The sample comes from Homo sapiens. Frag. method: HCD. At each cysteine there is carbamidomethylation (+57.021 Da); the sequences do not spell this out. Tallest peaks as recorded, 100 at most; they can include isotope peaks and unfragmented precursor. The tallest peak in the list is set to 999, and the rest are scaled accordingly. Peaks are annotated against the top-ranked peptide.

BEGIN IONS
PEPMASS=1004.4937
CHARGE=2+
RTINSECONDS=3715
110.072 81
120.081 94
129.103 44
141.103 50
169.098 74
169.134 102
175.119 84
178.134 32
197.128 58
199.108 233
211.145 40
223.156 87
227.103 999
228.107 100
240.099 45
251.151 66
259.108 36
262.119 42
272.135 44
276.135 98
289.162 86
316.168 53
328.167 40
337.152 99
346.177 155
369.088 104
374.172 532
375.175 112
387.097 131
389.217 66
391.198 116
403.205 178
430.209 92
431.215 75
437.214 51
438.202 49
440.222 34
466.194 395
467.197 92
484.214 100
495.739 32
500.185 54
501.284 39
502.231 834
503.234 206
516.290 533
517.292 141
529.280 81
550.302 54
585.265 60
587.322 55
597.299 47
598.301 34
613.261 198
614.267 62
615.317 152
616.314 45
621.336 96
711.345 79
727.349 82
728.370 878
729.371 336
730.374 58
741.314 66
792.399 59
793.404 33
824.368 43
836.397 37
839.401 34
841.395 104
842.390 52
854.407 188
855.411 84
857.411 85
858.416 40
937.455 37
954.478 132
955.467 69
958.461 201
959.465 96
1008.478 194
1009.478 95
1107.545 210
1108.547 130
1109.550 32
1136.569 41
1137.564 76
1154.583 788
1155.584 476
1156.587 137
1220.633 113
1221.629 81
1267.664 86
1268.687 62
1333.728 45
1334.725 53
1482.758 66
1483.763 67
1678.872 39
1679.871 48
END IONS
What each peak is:
m/z 728.370: y(6)+
m/z 502.231: int QPEF
m/z 1154.583: y(10)+
m/z 516.290: y(4)+
m/z 374.172: int PEF
m/z 1155.584: y(10)+ isotope
m/z 466.194: b(4)+
m/z 729.371: y(6)+ isotope
m/z 503.234: int QPEF isotope
m/z 958.461: y(8)+
m/z 613.261: b(5)+
m/z 854.407: b(7)+
m/z 403.205: y(3)+
m/z 615.317: int PEFQL
m/z 517.292: y(4)+ isotope
m/z 1156.587: y(10)+ 2nd isotope
m/z 375.175: int PEF isotope
m/z 337.152: b(3)+
m/z 959.465: y(8)+ isotope
m/z 120.081: imm F
m/z 467.197: b(4)+ isotope
m/z 1267.664: y(11)+
m/z 289.162: y(2)+
m/z 857.411: y(7)+
m/z 175.119: y(1)+
m/z 855.411: b(7)+ isotope
m/z 711.345: y(6)-NH3+
m/z 1137.564: y(10)-NH3+
m/z 741.314: b(6)+
m/z 389.217: int FQL
m/z 614.267: b(5)+ isotope
m/z 585.265: a(5)+
m/z 730.374: y(6)+ 2nd isotope
m/z 438.202: a(4)+
m/z 240.099: b(2)+
m/z 272.135: y(2)-NH3+
m/z 1136.569: y(10)-H2O+
m/z 858.416: y(7)+ isotope
m/z 836.397: b(7)-H2O+
m/z 839.401: y(7)-H2O+
Match: (-17.03)-QQPEFQLPVTEPDINNR, secure, 99%
Mods: cyclisation to pyroglutamate on the N-terminus | Chemical formula: C88H134N24O30 | Calculated monoisotopic mass: 2006.9698 Da | Explained intensity: 59% | Bond coverage: 13 of 16 | Taxon: Homo sapiens | Measured neutral mass: 2006.973 Da | Order not shown by the fragments: Q1-Q2, P8-V9, P12-D13